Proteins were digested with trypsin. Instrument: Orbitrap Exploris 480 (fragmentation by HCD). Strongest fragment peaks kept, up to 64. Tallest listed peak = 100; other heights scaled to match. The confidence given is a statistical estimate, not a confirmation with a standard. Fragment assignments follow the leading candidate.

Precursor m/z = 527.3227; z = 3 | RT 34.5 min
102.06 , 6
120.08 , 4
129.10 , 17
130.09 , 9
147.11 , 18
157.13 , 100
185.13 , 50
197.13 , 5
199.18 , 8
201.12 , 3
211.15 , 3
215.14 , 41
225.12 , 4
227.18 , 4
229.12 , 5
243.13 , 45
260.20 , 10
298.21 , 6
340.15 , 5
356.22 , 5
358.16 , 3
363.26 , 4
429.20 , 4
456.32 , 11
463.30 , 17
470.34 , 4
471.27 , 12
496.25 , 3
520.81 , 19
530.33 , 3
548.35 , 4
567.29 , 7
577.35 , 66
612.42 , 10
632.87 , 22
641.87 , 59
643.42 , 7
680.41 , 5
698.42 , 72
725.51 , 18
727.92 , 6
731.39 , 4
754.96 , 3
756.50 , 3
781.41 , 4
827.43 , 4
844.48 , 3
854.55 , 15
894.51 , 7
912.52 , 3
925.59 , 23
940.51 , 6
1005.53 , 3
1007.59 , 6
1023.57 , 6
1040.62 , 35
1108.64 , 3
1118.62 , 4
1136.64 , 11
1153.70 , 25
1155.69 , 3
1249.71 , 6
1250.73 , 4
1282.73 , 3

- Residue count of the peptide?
  Residue count: 14.

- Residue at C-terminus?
  K = lysine.

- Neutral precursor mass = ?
  Take the m/z, subtract 1.00728, multiply what remains by 3, and you get 1578.946 Da.

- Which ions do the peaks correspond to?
  147.11 y1 +K, 260.20 y2 +L, 456.32 y4 +PV, 612.42 y5 +R, 725.51 y6 +L, 363.26 y6++, 854.55 y7 +E, 925.59 y8 +A, 463.30 y8++, 1040.62 y9 +D, 520.81 y9++, 1153.70 y10 +L, 577.35 y10++, 1282.73 y11 +E, 641.87 y11++, 698.42 y12++ +L, 754.96 y13++ +L, 185.13 b2 +AL, 298.21 b3 +L, 129.10 y1-H2O, 130.09 y1-NH3, 632.87 y11-H2O++, 157.13 a2, 197.13 internal-PV, 199.18 internal-LL-CO, 201.12 internal-LD-CO, 215.14 internal-LE-CO, 225.12 internal-LE-H2O, 227.18 internal-LL, 229.12 internal-LD, 243.13 internal-LE, 340.15 internal-ELD-H2O, 356.22 internal-LLE, 358.16 internal-ELD, 429.20 internal-ELDA, 102.06 Imm-E

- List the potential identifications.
  ALLELDAELRPVLK (confidence 0.99)

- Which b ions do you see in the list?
  b2 and b3.

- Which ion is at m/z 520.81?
  The ion y9++ accounts for m/z 520.81: the last 9 residues (DAELRPVLK), charge 2+.

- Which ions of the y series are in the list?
  y1, y2, y4, y5, y6, y7, y8, y9, y10, y11, y12 and y13.

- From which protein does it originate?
  Small ribosomal subunit protein uS9 (rpsI, Q728T3, Nitratidesulfovibrio vulgaris), residues 86 to 99.